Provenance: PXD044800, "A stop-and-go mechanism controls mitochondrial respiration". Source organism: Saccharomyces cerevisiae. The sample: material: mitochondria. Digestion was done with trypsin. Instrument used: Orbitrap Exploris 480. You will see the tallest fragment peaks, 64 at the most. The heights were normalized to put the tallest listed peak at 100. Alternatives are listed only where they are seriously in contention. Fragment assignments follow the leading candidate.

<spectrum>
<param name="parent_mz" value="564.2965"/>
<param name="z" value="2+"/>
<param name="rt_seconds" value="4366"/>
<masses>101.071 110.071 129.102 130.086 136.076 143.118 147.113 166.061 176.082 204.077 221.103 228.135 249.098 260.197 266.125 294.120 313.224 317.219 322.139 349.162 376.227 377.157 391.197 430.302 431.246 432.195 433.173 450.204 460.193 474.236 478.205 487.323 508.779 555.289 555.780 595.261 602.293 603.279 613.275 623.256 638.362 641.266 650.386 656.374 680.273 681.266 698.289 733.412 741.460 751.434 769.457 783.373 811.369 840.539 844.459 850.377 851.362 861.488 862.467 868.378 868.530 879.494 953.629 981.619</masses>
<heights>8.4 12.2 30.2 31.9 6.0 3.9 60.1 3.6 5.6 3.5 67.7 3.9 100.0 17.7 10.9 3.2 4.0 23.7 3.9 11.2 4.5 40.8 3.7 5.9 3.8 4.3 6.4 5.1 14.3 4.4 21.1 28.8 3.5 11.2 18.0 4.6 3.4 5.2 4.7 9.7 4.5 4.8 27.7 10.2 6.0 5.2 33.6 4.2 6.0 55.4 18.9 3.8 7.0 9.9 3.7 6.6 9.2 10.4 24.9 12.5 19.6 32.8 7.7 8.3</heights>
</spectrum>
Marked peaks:
| m/z | ion |
|---|---|
| 101.071 | imm Q |
| 110.071 | imm H |
| 129.102 | y1-H2O |
| 130.086 | y1-NH3 |
| 136.076 | imm Y |
| 147.113 | y1 |
| 221.103 | a2 |
| 228.135 | int(GLG) |
| 249.098 | b2 |
| 260.197 | y2 |
| 266.125 | int(HQ) |
| 317.219 | y3 |
| 322.139 | int(TYG) |
| 349.162 | a3 |
| 377.157 | b3 |
| 391.197 | int(YGLG) |
| 430.302 | y4 |
| 431.246 | y8-H2O 2+ |
| 460.193 | b4-H2O |
| 478.205 | b4 |
| 487.323 | y5 |
| 508.779 | y9 2+ |
| 555.289 | parent-H2O 2+ |
| 555.780 | parent-NH3 2+ |
| 613.275 | a5 |
| 623.256 | b5-H2O |
| 641.266 | b5 |
| 650.386 | y6 |
| 680.273 | b6-H2O |
| 681.266 | b6-NH3 |
| 698.289 | b6 |
| 751.434 | y7 |
| 783.373 | a7 |
| 811.369 | b7 |
| 850.377 | b8-H2O |
| 851.362 | b8-NH3 |
| 861.488 | y8-H2O |
| 862.467 | y8-NH3 |
| 879.494 | y8 |
Best match: (pyro)-QHQTYGLGIK
Estimated probability: 99%
Modified residues: cyclisation to pyroglutamate on the N-terminus
Formula: C51H78N14O15
Monoisotopic mass: 1126.5771 Da
Precursor mass error: +1.2 ppm
Explained intensity: 82%
Cleavages seen: 9 of 9
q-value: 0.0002
Protein match: Probable electron transfer flavoprotein-ubiquinone oxidoreductase, mitochondrial (CIR2, Q08822)
Organism: Saccharomyces cerevisiae
Precursor neutral mass: 1126.578 Da
Order not shown by the fragments: none